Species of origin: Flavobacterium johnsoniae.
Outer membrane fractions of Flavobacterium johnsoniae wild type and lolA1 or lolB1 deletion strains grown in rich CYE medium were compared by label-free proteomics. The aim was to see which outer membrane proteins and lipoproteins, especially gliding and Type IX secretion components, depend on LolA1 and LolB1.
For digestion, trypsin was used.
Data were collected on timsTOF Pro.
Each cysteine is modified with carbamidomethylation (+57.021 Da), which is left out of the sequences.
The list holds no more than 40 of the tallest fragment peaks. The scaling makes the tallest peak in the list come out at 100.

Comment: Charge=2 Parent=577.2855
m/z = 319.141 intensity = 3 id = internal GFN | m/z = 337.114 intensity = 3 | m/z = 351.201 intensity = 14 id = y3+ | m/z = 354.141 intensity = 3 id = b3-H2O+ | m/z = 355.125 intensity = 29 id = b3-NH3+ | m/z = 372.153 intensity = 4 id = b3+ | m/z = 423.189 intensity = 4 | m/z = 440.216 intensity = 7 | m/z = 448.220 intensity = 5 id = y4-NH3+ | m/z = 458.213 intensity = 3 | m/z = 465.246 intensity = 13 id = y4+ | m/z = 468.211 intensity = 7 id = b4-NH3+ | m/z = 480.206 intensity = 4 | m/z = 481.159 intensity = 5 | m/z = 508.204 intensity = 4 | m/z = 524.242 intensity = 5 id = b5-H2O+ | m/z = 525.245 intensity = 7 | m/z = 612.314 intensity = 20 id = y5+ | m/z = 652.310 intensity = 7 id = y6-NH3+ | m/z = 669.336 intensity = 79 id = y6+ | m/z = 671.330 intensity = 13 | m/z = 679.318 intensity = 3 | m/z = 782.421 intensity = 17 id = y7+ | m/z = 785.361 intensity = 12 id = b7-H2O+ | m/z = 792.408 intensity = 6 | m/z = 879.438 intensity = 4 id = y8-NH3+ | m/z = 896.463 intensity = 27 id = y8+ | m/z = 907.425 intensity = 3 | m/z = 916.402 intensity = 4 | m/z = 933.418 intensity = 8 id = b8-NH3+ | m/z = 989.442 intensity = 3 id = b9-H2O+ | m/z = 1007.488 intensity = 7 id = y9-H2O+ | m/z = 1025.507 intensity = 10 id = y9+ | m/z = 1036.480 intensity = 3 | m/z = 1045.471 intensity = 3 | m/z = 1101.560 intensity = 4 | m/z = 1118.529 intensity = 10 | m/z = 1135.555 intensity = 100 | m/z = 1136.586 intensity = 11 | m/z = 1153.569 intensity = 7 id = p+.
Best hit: QENLGFNFGK (confidence 0.99)
Chemical formula: C52H76N14O16 | Theoretical neutral mass: 1152.5564 Da | Intensity explained: 60% | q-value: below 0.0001 | Source protein: Outer membrane protein beta-barrel domain-containing protein (Fjoh_0417, A5FMW9) | Protein positions: 155-164 | Taxon: Flavobacterium johnsoniae | Observed mass: 1152.556 Da